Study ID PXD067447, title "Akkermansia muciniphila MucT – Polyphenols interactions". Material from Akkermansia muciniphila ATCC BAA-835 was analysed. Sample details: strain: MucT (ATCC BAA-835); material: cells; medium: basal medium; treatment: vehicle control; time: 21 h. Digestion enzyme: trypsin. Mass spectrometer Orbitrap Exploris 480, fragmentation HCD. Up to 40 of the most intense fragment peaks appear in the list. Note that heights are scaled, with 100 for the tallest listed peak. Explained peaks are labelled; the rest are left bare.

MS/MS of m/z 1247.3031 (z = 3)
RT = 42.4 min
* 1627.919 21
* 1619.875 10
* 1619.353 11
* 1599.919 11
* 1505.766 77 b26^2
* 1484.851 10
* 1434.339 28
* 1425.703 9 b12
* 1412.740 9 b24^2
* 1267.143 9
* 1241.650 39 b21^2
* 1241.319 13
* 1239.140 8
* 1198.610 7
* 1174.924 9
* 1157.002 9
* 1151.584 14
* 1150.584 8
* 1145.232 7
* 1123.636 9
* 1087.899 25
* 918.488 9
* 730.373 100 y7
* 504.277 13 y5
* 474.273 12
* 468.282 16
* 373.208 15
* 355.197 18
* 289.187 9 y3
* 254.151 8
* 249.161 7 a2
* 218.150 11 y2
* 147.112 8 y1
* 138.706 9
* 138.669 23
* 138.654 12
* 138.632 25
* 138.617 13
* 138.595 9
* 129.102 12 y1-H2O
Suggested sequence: YISDGYTLERNLPKALEYLEIARDADPESQAAK
Conf.: 90%
Not ruled out: none in contention
Modified residues: none; Formula: C165H259N43O56; Theoretical neutral mass: 3738.8741 Da; Share of listed intensity explained: 44%; Bond coverage: 8 of 32; Protein: Thioredoxin domain (Amuc_1841, B2UN47); Position in protein: 265-297; Measured neutral mass: 3738.887 Da; Residues the ladder does not order: Y1-L12, P13-I21, A22-D24, A25-D26, P27-E28, S29-Q30